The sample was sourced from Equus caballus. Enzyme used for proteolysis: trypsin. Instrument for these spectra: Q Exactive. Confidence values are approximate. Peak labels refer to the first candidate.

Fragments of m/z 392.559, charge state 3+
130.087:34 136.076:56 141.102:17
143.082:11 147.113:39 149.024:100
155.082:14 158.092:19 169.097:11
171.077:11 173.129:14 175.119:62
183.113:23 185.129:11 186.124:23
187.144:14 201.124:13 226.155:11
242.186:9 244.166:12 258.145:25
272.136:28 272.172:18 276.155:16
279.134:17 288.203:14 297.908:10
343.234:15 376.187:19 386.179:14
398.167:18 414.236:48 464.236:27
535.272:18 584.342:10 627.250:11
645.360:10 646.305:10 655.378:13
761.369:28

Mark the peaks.
147.11 [y1+ +K]; 276.16 [y2+ +E]; 464.24 [y4+ +ST]; 535.27 [y5+ +A]; 242.19 [b2+ +KI]; 343.23 [b3+ +T]; 130.09 [y1-NH3+]; 258.15 [y2-H2O+]; 646.31 [y6-NH3+]

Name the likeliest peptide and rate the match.
#1 KITIGQASTEK (prob. 0.99)

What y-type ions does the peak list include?
y1, y2, y4 and y5.

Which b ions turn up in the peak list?
b2 and b3.

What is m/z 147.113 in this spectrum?
The identity of the m/z 147.113 peak is y1+: the last residue (K), charge 1+.

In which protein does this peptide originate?
C-1-tetrahydrofolate synthase, cytoplasmic (MTHFD1, A0A9L0SVF2), residues 543 to 553.